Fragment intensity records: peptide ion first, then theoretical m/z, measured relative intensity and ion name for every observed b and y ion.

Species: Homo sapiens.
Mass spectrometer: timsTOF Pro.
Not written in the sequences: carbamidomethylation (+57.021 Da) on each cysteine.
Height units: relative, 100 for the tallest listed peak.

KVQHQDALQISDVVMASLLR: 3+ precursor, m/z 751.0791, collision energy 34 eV
MZ 368.690 INT 51 [b6^2]
MZ 401.287 INT 42 [y3]
MZ 460.751 INT 30 [b8^2]
MZ 488.319 INT 36 [y4]
MZ 502.284 INT 17 [y9^2]
MZ 524.780 INT 85 [b9^2]
MZ 559.356 INT 27 [y5]
MZ 581.322 INT 34 [b10^2]
MZ 621.347 INT 36 [b5]
MZ 624.838 INT 27 [b11^2]
MZ 682.352 INT 32 [b12^2]
MZ 690.397 INT 82 [y6]
MZ 731.886 INT 38 [b13^2]
MZ 736.374 INT 36 [b6]
MZ 781.420 INT 6 [b14^2]
MZ 789.465 INT 100 [y7]
MZ 807.411 INT 33 [b7]
MZ 882.459 INT 27 [b16^2]
MZ 888.534 INT 38 [y8]
MZ 920.495 INT 40 [b8]
MZ 948.504 INT 35 [y17^2]
MZ 1003.560 INT 24 [y9]
MZ 1048.553 INT 14 [b9]
MZ 1090.593 INT 57 [y10]
MZ 1161.637 INT 6 [b10]
MZ 1203.677 INT 49 [y11]
MZ 1331.735 INT 14 [y12]
MZ 1363.696 INT 6 [b12]
MZ 1462.765 INT 20 [b13]

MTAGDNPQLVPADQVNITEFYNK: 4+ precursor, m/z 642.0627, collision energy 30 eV
MZ 261.156 INT 71 [y2]
MZ 401.193 INT 100 [y6^2]
MZ 628.320 INT 72 [y10^2]
MZ 700.330 INT 78 [y5]
MZ 819.412 INT 71 [y14^2]
MZ 988.510 INT 31 [y17^2]
MZ 1195.578 INT 71 [b12]

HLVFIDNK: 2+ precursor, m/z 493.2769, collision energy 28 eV
MZ 251.150 INT 93 [b2]
MZ 350.219 INT 40 [b3]
MZ 376.183 INT 98 [y3]
MZ 489.267 INT 100 [y4]
MZ 497.287 INT 87 [b4]
MZ 610.371 INT 36 [b5]
MZ 636.335 INT 76 [y5]
MZ 725.398 INT 78 [b6]
MZ 735.404 INT 56 [y6]
MZ 839.441 INT 60 [b7]
MZ 848.488 INT 53 [y7]

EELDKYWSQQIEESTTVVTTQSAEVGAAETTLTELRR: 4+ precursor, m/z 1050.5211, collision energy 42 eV
MZ 259.092 INT 55 [b2]
MZ 708.894 INT 74 [y13^2]
MZ 773.415 INT 90 [y14^2]
MZ 852.450 INT 77 [y16^2]
MZ 916.479 INT 44 [y17^2]
MZ 984.447 INT 83 [b16^2]
MZ 1017.527 INT 48 [y19^2]
MZ 1067.061 INT 100 [y20^2]
MZ 1116.595 INT 65 [y21^2]
MZ 1167.119 INT 59 [y22^2]
MZ 1179.532 INT 11 [b9]
MZ 1217.643 INT 44 [y23^2]
MZ 1325.680 INT 14 [y25^2]
MZ 1390.201 INT 24 [y26^2]

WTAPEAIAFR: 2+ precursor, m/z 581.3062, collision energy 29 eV
MZ 359.171 INT 74 [b3]
MZ 393.224 INT 40 [y3]
MZ 706.388 INT 48 [y6]
MZ 803.441 INT 100 [y7]
MZ 874.478 INT 60 [y8]
MZ 975.526 INT 53 [y9]